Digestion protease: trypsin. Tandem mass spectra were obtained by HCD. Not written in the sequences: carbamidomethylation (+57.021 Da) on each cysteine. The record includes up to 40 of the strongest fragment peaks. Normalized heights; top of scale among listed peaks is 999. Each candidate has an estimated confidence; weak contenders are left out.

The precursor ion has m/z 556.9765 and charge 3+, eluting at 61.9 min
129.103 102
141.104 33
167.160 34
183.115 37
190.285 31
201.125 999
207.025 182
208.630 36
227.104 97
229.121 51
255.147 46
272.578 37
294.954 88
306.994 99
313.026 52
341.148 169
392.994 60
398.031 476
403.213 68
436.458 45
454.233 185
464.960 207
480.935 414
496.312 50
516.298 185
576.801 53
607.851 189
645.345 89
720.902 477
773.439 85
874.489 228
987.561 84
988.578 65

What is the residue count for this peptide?
Its length is 14 residues.

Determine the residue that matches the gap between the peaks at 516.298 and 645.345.
Between the peaks lies a gap of 129.047, matching glutamate (E), for which the residue mass is 129.043.

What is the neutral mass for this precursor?
It comes to 1667.908 Da, via (m/z − 1.00728) × 3.

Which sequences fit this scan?
#1 DLPENLLTKELMPR (firm)

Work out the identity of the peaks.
{"403.213": "y3 +MPR", "516.298": "y4 +L", "645.345": "y5 +E", "773.439": "y6 +K", "874.489": "y7 +T", "987.561": "y8 +L", "607.851": "y10^2 +NL", "720.902": "y12^2 +PE", "480.935": "y12^3", "229.121": "b2 +DL", "255.147": "y2-NH3", "201.125": "a2", "227.104": "internal-PE", "341.148": "internal-PEN", "454.233": "internal-LPEN"}